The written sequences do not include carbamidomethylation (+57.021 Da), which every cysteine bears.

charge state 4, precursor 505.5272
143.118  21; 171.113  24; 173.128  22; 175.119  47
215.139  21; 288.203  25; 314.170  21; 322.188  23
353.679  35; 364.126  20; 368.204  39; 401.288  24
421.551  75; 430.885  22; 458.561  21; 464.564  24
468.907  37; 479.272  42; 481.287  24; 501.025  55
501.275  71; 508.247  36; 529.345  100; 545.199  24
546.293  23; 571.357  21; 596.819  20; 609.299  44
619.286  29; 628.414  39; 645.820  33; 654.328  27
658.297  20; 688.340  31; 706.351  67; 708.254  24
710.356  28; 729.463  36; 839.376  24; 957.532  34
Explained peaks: 175.119 -> y1 | 288.203 -> y2 | 401.288 -> y3 | 529.345 -> y4 | 628.414 -> y5 | 729.463 -> y6 | 368.204 -> b3 | 481.287 -> b4 | 710.356 -> b6 | 645.820 -> b10²⁺ | 430.885 -> b10³⁺ | 464.564 -> b11³⁺ | 501.025 -> prec-H2O⁴⁺ | 501.275 -> prec-NH3⁴⁺
Potential peptides:
* RPNLNDKEWHTVQIIR, 0.99
Mods: none
Mass error: -0.6 ppm
Share of listed intensity explained: 42%
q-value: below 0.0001
Observed mass: 2018.080 Da
Residues whose order the peaks leave open: R1-N3, N5-D6, K7-H10

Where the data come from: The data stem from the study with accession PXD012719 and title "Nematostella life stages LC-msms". This sample is of Nematostella vectensis origin. Cleavage enzyme: trypsin. Instrument = Q Exactive; fragmentation = HCD.